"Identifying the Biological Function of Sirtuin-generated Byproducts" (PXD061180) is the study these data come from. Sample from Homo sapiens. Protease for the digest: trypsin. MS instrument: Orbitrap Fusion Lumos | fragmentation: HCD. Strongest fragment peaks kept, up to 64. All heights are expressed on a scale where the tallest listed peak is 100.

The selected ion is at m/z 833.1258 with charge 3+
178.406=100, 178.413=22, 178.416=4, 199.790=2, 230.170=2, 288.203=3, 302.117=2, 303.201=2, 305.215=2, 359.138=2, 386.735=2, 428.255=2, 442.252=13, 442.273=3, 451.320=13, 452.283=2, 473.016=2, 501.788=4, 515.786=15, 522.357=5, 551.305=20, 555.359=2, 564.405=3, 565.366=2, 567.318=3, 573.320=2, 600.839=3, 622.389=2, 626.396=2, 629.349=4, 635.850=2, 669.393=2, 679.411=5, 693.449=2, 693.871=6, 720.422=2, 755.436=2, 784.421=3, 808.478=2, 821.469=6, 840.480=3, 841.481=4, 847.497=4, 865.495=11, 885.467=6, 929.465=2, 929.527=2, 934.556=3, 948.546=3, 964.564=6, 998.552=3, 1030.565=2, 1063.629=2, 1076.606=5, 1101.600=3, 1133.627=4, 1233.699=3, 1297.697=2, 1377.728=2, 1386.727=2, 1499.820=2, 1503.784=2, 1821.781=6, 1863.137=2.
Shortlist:
* [TMTpro]-HLAEQFAVGEIITDM[Oxidation]AK[TMTpro] | 99%
Monoisotopic mass: 2496.3543 Da
Share of listed intensity explained: 36%
Bond coverage: 16 of 16
Source protein: Serine/threonine-protein kinase VRK1 (VRK1, Q99986)
Location: 18-34
Neutral mass: 2496.356 Da
Ions assigned:
- 305.215: whole tag
- 442.252: b5++
- 442.273: b1
- 451.320: y1
- 515.786: b6++
- 522.357: y2
- 551.305: b7++
- 555.359: b2
- 600.839: b8++
- 626.396: b3
- 629.349: b9++
- 669.393: y3
- 693.871: b10++
- 720.422: y4-CH4SO
- 755.436: b4
- 784.421: y4
- 821.469: y5-CH4SO
- 885.467: y5
- 934.556: y6-CH4SO
- 998.552: y6
- 1030.565: b6
- 1101.600: b7
- 1233.699: y9-CH4SO
- 1297.697: y9
- 1386.727: b10
- 1499.820: b11